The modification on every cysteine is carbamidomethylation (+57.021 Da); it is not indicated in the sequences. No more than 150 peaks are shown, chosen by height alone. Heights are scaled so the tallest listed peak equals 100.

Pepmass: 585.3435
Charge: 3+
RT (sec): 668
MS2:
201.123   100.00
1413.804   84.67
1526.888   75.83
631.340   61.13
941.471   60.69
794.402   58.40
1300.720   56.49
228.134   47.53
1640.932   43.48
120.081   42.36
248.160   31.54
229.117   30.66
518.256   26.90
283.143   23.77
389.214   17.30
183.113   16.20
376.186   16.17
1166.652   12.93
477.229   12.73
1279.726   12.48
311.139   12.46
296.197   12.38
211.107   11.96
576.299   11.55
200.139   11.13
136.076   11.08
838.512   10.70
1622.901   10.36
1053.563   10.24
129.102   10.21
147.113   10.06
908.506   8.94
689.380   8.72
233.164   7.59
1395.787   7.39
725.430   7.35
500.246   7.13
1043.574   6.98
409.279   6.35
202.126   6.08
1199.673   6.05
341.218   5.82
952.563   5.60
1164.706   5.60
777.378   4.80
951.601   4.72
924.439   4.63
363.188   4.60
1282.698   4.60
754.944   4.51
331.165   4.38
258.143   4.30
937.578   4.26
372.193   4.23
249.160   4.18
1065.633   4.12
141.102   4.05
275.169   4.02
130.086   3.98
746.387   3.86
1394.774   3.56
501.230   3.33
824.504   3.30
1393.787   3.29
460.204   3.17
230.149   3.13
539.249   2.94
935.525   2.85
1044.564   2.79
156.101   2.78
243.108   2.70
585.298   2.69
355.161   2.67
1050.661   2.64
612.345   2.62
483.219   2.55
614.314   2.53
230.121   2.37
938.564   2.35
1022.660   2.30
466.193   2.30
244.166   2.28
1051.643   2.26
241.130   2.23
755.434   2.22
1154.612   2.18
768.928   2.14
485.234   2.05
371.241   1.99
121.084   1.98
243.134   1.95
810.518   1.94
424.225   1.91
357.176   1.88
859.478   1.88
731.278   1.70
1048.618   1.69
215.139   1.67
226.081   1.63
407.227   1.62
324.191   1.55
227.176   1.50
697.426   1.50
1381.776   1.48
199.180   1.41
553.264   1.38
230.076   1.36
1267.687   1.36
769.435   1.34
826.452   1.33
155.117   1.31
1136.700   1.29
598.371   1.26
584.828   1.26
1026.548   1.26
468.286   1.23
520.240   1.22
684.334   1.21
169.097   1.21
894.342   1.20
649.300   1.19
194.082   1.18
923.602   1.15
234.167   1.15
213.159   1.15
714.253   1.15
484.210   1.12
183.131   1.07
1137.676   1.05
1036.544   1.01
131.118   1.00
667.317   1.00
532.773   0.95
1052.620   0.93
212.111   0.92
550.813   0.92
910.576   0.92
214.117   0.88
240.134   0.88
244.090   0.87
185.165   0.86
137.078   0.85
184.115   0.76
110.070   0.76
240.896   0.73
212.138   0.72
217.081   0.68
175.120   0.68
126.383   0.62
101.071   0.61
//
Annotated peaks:
129.102: y(1)-H2O+
130.086: y(1)-NH3+
147.113: y(1)+
185.165: LV-CO internal
199.180: IL-CO internal
200.139: a(2)+
211.107: b(2)-NH3+
212.111: b(2)-NH3+ iso1
213.159: LV internal
214.117: VN internal
215.139: LT internal
217.081: DT internal
227.176: IL internal
228.134: b(2)+
230.076: ND internal
230.149: y(2)-H2O+
240.134: SGI-H2O internal
248.160: y(2)+
258.143: SGI internal
324.191: b(3)-NH3+
341.218: b(3)+
363.188: y(3)+
371.241: LTR internal
460.204: y(4)-NH3+
477.229: y(4)+
576.299: y(5)+
689.380: y(6)+
754.944: y(14)-H2O++
755.434: y(14)-NH3++
935.525: b(9)-NH3+
952.563: b(9)+
1026.548: y(10)-NH3+
1043.574: y(10)+
1048.618: b(10)-NH3+
1065.633: b(10)+
1199.673: y(11)+
1300.720: y(12)+
1395.787: y(13)-H2O+
1413.804: y(13)+
1526.888: y(14)+
1640.932: y(15)+
Sequences that fit:
1. LNILTRPSGILVNDTK 0.99
Molecular formula: C77H136N22O24
Theoretical neutral mass: 1753.0098 Da
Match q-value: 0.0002
Precursor neutral mass: 1753.009 Da
Order taken from the database: P7-G9
Probable second peptide in the scan: DIFYIENQK [z=2] - b(2)+ 229.117, y(2)+ 275.169, b(3)+ 376.186, y(3)+ 389.214, y(4)+ 518.256, b(4)+ 539.249, y(5)+ 631.340, y(6)+ 794.402, y(7)+ 941.471

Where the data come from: The digestion used trypsin. These spectra were measured on Orbitrap Fusion Lumos.